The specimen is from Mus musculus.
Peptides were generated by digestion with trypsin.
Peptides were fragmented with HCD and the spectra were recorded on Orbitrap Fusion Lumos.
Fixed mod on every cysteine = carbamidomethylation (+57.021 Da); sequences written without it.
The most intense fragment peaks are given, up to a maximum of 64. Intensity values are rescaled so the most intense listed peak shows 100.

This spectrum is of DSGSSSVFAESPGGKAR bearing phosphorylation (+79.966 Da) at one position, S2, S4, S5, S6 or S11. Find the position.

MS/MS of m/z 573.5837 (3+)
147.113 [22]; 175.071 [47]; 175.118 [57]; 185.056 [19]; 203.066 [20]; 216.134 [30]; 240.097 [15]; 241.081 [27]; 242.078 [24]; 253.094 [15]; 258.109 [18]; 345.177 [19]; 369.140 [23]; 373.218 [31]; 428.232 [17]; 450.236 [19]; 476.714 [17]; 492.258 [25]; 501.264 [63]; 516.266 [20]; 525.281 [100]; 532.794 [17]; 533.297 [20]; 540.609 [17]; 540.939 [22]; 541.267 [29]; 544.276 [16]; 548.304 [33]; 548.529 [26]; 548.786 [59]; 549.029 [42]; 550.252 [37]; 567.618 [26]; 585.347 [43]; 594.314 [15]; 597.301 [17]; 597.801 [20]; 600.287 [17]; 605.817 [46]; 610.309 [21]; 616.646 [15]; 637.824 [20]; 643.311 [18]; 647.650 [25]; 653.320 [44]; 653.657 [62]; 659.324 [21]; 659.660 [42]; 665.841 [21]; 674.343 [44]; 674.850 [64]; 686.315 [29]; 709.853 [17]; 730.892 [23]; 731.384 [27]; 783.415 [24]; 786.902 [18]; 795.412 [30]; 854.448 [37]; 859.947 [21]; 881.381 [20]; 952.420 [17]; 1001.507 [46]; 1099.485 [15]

DSGSSSVFAES(+79.97)PGGKAR, modified at S11. The assignment to S11 agrees with y10^2 at 550.252, y8 at 881.381 and y9 at 952.420, while the assignment to S6 does not. Agreement with y10^2 at 550.252, y12^2 at 643.311 and y8 at 881.381 is found for S11 but not for S5. Checked against y10^2 at 550.252, y12^2 at 643.311 and y8 at 881.381: S11 fits, no fit for S4.

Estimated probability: 99%
Peak assignments:
m/z 175.071: a2
m/z 175.118: y1
m/z 185.056: b2-H2O
m/z 203.066: b2
m/z 242.078: b3-H2O
m/z 476.714: y9^2
m/z 501.264: y10-H3PO4^2
m/z 550.252: y10^2
m/z 585.347: y6
m/z 594.314: y12-H3PO4^2
m/z 637.824: y13-H3PO4^2
m/z 643.311: y12^2
m/z 709.853: y15-H3PO4^2
m/z 783.415: y8-H3PO4
m/z 854.448: y9-H3PO4
m/z 881.381: y8
m/z 952.420: y9
m/z 1001.507: y10-H3PO4
m/z 1099.485: y10